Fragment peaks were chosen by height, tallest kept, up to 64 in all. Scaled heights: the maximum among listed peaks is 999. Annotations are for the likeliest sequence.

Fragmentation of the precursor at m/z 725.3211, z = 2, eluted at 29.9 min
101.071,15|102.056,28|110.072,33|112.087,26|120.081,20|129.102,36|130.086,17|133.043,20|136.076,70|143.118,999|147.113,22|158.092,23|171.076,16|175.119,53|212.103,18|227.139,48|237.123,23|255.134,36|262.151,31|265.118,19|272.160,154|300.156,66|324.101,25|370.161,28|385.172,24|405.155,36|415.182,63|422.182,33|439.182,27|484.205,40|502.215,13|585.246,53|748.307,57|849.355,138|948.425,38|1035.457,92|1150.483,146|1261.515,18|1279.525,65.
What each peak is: 175.119 (y1 +R) | 262.151 (y2 +S) | 422.182 (y3 +C[+57.0215]) | 585.246 (y4 +Y) | 748.307 (y5 +Y) | 849.355 (y6 +T) | 948.425 (y7 +V) | 1035.457 (y8 +S) | 1150.483 (y9 +D) | 1279.525 (y10 +E) | 300.156 (b2 +[+57.0215]-LE) | 415.182 (b3 +D) | 502.215 (b4 +S) | 158.092 (y1-NH3) | 405.155 (y3-NH3) | 1261.515 (y10-H2O) | 484.205 (b4-H2O) | 143.118 (a1) | 272.160 (a2) | 237.123 (int TY-CO) | 265.118 (int TY) | 324.101 (int YC[+57.0215]) | 102.056 (imm(E)) | 112.087 (imm(R-NH3)) | 133.043 (imm(C(cam))) | 136.076 (imm(Y))
Possible identities:
1) [+57.0215]-LEDSVTYYC[+57.0215]SR (confidence 85%)
2) another sequence or form (confidence 15%)
Elemental formula: C61H92N16O23S
Mass error: +2.4 ppm
Backbone bonds with an ion: 10 of 10
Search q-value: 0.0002
Protein match: Complement factor B (CFB, A0A3Q2IDD2)
Precursor neutral mass: 1448.628 Da
Residues whose order the peaks leave open: none

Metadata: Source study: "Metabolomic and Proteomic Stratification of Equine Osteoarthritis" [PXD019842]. The sample is from Equus caballus. The sample: material: synovial fluid; extract: native (no depletion). Proteolysis: trypsin. These spectra were measured on Q Exactive.